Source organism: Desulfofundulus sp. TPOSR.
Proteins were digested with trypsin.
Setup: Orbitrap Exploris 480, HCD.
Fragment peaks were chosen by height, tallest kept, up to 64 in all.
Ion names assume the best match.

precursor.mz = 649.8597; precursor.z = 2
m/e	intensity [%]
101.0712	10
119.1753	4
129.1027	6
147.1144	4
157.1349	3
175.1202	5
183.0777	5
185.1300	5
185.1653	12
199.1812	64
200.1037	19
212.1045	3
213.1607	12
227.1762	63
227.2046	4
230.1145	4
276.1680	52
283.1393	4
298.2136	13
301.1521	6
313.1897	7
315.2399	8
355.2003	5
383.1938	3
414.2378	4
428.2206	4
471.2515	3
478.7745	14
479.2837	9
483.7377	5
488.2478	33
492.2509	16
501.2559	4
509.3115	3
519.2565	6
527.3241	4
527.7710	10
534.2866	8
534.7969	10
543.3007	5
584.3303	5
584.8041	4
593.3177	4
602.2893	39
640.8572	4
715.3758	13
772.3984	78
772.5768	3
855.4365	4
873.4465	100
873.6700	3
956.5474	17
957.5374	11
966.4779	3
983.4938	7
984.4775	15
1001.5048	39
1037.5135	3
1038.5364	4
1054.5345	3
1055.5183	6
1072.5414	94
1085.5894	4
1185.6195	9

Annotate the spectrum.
{"y1": 175.1202, "y2": 276.1680, "y4": 488.2478, "y5": 602.2893, "y6": 715.3758, "y7": 772.3984, "y8": 873.4465, "y9": 1001.5048, "y9++": 501.2559, "y10": 1072.5414, "y11": 1185.6195, "y11++": 593.3177, "b2": 227.1762, "b3": 298.2136, "b5": 527.3241, "y8-H2O": 855.4365, "y8-H2O++": 428.2206, "y9-H2O": 983.4938, "y9-NH3": 984.4775, "y9-H2O++": 492.2509, "y10-H2O": 1054.5345, "y10-NH3": 1055.5183, "y10-H2O++": 527.7710, "y11-NH3++": 584.8041, "b5-H2O": 509.3115, "a2": 199.1812, "precursor-H2O++": 640.8572, "LA-CO internal": 157.1349, "LA internal": 185.1300, "AQ internal": 200.1037, "NP internal": 212.1045, "QT internal": 230.1145, "AQT-H2O internal": 283.1393, "AQT internal": 301.1521, "LAQ internal": 313.1897, "LAQT internal": 414.2378, "imm(Q)": 101.0712}

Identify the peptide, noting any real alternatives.
ILAQTGINPDTR
Confidence: 99%

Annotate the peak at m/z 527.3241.
Peak at m/z 527.3241, assigned b5: the first 5 residues (ILAQT), charge 1+.

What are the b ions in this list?
b2, b3 and b5.